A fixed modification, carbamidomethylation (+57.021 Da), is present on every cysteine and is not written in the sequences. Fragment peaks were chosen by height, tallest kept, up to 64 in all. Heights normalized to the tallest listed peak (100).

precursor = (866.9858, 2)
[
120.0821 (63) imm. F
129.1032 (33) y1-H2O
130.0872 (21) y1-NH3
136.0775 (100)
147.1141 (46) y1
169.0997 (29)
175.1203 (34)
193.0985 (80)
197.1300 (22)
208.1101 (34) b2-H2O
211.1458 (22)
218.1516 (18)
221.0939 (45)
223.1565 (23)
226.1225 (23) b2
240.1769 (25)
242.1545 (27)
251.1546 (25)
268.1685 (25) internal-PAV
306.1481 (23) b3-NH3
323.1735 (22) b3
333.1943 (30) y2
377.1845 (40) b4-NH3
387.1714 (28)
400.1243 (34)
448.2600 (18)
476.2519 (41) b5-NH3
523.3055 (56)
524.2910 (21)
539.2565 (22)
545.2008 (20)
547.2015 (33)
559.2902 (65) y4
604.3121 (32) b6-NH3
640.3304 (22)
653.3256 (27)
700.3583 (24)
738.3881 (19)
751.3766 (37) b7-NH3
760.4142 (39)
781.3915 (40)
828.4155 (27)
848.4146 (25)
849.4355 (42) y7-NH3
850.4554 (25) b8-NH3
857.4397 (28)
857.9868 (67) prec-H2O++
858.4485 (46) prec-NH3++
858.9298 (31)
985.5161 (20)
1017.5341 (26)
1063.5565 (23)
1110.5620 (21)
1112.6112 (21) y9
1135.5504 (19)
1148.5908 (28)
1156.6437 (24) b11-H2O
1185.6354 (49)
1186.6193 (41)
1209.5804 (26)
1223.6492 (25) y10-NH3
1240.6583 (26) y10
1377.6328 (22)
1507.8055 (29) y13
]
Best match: QPPAVQFVPPLPEWK
Confidence: confident
Competing matches: nothing close
Calculated monoisotopic mass: 1731.9348 Da
Mass error: +12.8 ppm
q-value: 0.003
Protein: Lysine-specific histone demethylase 1A (KDM1A, O60341)
Termini: one end was not made by the enzyme
Stretches of unproven order: Q1-P2, A4-V5, F7-L11, P12-E13

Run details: Taxon: Homo sapiens. The sample: strain: HK-2; material: cells; treatment: sodium oxalate. Peptides were produced with trypsin as the protease. For these measurements the instrument was Q Exactive and fragmentation was done by HCD.